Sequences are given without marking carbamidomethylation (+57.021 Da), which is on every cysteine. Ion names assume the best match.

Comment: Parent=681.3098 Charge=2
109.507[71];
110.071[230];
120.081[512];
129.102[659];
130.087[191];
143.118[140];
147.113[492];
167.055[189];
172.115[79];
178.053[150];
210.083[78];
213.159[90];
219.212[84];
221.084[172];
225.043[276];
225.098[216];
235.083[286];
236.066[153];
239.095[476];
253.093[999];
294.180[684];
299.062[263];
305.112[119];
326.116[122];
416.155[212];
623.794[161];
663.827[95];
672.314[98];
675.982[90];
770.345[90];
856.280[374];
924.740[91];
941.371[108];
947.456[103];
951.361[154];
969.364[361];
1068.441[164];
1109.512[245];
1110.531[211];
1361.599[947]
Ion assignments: 147.113 y1+ +K; 294.180 y2+ +F; 1109.512 y9+; 623.794 y10++ +H; 253.093 b2+ +DH; 416.155 b3+ +Y; 856.280 b7+; 969.364 b8+ +I; 1068.441 b9+ +V; 129.102 y1-H2O+; 130.087 y1-NH3+; 235.083 b2-H2O+; 951.361 b8-H2O+; 225.098 a2+; 941.371 a8+; 1361.599 precursor+; 213.159 internal-IV; 110.071 immonium H; 120.081 immonium F
Sequence: DHYN(-nh3)NNDIVFK
Certainty: very low
Other possibilities: DHYNN(-nh3)NDIVFK [very low]; DHYNNN(-nh3)DIVFK [very low]
Localization is not certain.
Observed mass: 1360.605 Da

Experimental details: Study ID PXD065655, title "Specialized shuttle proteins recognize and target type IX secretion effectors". Sample species: Flavobacterium johnsoniae. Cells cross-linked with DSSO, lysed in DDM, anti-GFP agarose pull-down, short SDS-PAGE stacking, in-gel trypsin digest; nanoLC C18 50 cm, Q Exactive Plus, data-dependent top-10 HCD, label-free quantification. Sample conditions: strain: CJ1827 (streptomycin-resistant derivative of ATCC 17061); material: cell lysate; medium: Casitone Yeast Extract (CYE); extract: anti-GFP co-immunoprecipitation after DSSO cross-linking. Enzyme: trypsin. Mass spectrometer: Q Exactive Plus. Peaks come from MaxQuant's processed lists, in which most multiply charged fragments are given as 1+.